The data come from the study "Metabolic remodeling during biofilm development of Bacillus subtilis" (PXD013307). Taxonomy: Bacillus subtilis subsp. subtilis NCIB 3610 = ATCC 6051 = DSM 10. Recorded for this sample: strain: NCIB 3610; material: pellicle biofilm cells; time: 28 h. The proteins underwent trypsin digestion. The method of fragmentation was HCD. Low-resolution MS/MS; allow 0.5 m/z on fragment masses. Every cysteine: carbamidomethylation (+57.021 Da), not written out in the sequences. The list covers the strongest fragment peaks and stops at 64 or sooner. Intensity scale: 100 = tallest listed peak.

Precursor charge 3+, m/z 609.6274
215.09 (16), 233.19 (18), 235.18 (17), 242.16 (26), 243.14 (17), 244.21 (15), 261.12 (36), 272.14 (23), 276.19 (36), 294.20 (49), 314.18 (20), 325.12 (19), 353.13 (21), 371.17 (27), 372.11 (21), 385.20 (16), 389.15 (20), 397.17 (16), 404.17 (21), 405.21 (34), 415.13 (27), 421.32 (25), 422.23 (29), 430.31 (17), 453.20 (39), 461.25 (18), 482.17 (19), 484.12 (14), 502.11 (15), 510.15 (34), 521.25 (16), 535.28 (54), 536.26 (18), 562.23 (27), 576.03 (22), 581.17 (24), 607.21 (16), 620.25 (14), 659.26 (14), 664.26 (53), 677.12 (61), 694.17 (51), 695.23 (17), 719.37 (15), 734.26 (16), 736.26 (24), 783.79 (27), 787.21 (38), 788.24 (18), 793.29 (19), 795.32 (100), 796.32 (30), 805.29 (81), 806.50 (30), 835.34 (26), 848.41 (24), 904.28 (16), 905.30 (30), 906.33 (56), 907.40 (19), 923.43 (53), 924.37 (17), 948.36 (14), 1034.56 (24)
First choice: TPTDFDQVQMEIQFK 99%
Modified residues: none | Elemental formula: C81H123N19O27S | Theoretical neutral mass: 1825.8557 Da | Explained intensity: 49% | Cleavages seen: 10 of 14 | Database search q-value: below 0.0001 | Protein: Major biofilm matrix component (tasA, P54507) | Protein's organism: Bacillus subtilis | Residues whose order the peaks leave open: T1-D4, F14-K15
Peak assignments: 795.32 = y6+ | 805.29 = b7+ | 677.12 = b6+ | 535.28 = y4+ | 923.43 = y7+ | 664.26 = y5+ | 694.17 = b12-H2O++ | 294.20 = y2+ | 453.20 = b8++ | 276.19 = y2-H2O+ | 405.21 = y3-NH3+ | 796.32 = y6+ isotope | 422.23 = y3+ | 562.23 = b5+ | 415.13 = b4+ | 272.14 = a3+ | 576.03 = y9++ | 404.17 = y3-H2O+ | 536.26 = y4+ isotope | 924.37 = y7+ isotope | 904.28 = b8+ | 397.17 = b4-H2O+ | 659.26 = b6-H2O+